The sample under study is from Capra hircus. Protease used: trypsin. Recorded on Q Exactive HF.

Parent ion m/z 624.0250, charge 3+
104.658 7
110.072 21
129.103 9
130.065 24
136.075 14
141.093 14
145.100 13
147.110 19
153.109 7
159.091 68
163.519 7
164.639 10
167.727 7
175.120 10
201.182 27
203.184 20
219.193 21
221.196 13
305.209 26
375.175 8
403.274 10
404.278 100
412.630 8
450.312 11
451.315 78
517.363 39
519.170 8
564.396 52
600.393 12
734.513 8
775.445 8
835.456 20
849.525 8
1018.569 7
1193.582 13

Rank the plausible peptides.
1. (+304.21)-VITC(+57.02)GWDGLIK(+304.21) - near certain, 99%

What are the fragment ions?
159.091 → imm. W
305.209 → intact tag
404.278 → b1
451.315 → y1
517.363 → b2
564.396 → y2
600.393 → b3-H2O
835.456 → b5
849.525 → y5
1018.569 → y6-NH3
1193.582 → b8

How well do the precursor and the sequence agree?
Since the calculated m/z is 624.0287, the error works out to -6.0 ppm.

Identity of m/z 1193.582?
It is b8 at m/z 1193.582: the first 8 residues (VITCGWDG), charge 1+.

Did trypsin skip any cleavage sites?
None were missed.